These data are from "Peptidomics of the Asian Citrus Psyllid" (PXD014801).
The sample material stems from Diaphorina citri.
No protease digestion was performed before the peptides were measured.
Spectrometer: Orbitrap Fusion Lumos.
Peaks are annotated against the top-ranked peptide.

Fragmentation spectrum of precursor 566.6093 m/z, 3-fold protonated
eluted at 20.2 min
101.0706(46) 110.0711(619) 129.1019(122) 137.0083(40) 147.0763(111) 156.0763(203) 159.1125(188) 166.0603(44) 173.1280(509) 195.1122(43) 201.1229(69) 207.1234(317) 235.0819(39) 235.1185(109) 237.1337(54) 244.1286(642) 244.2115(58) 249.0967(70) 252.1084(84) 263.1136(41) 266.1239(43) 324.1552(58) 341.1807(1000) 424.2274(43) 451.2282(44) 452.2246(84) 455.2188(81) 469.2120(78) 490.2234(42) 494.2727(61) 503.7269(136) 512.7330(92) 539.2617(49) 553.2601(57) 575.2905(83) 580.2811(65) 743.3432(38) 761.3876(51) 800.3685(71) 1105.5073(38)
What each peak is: 147.0763 [y1 +Q]; 244.1286 [y2 +P]; 341.1807 [y3 +P]; 575.2905 [y5 +PH]; 761.3876 [y7 +SV]; 201.1229 [b2 +SI]; 452.2246 [b4 +NH]; 580.2811 [b5 +Q]; 743.3432 [b6 +Y]; 800.3685 [b7 +G]; 469.2120 [b8(2+) +H]; 512.7330 [b9(2+) +S]; 324.1552 [y3-NH3]; 503.7269 [b9-H2O(2+)]; 1105.5073 [b10-H2O]; 553.2601 [b10-H2O(2+)]; 173.1280 [a2]; 424.2274 [a4]; 195.1122 [internal-PP]; 207.1234 [internal-PH-CO]; 235.1185 [internal-PH]; 252.1084 [internal-NH]; 266.1239 [internal-HQ]; 101.0706 [imm(Q)]; 110.0711 [imm(H)]
Top candidate: SINHQYGHSVPHPPQ (0.99)
PTMs: none
Monoisotopic mass: 1696.8070 Da
Share of listed intensity explained: 80%
Cleavages seen: 11 of 14
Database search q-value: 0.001
Protein's organism: Diaphorina citri
Measured neutral mass: 1696.806 Da